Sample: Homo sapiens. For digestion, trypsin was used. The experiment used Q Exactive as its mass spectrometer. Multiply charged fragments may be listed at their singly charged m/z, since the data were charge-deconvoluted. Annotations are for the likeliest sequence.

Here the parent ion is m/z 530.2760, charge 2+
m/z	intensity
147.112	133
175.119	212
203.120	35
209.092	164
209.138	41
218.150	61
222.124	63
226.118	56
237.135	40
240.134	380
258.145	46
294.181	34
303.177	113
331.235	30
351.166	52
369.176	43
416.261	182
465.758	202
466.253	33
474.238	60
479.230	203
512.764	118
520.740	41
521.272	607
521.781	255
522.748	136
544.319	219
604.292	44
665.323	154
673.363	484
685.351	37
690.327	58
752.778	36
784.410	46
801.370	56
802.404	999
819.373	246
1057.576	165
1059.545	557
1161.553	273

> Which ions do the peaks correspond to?
175.119 -> y1 +R | 303.177 -> y2 +Q | 416.261 -> y3 +L | 544.319 -> y4 +Q | 673.363 -> y5 +E | 802.404 -> y6 +E | 465.758 -> y7²⁺ +K | 258.145 -> b2 +EK | 240.134 -> b2-H2O | 369.176 -> b3-H2O | 521.272 -> precursor-H2O²⁺ | 1059.545 -> precursor

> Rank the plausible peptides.
EKEEQLQR [99%]